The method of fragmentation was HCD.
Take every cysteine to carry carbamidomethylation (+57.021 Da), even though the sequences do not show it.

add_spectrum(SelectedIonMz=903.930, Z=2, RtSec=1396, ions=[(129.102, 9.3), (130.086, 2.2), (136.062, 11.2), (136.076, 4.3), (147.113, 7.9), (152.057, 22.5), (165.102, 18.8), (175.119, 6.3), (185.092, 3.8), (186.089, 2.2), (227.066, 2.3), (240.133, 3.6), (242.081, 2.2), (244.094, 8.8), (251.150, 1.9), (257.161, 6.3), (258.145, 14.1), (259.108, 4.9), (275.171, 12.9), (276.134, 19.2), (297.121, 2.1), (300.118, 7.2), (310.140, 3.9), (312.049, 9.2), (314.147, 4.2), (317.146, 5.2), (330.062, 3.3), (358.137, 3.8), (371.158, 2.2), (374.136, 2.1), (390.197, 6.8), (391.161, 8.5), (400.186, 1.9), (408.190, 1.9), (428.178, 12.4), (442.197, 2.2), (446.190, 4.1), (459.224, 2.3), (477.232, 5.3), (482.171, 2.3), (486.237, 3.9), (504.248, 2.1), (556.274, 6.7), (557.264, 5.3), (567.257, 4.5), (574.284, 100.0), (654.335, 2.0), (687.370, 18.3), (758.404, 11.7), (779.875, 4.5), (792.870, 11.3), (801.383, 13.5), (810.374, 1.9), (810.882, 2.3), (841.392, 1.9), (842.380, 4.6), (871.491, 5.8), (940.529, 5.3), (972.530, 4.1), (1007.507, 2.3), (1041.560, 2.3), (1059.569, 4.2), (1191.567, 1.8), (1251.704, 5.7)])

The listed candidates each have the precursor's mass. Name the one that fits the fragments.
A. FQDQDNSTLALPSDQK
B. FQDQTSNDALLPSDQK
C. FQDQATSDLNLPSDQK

A, peptide FQDQDNSTLALPSDQK. Matches among the b and y ions: 12 for A, 9 for B and 8 for C.

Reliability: very strong, 99%
Labelled peaks:
y1	147.113
y2	275.171
y3	390.197
y4	477.232
y5	574.284
y6	687.370
y7	758.404
y8	871.491
y9	972.530
y10	1059.569
b2	276.134
b3	391.161
y1-H2O	129.102
y1-NH3	130.086
y2-H2O	257.161
y2-NH3	258.145
y4-H2O	459.224
y5-H2O	556.274
y5-NH3	557.264
y10-H2O	1041.560
b2-NH3	259.108
b3-NH3	374.136
internal PS	185.092
internal QD	244.094
internal PSD	300.118
internal QDN	358.137
internal PSDQ	428.178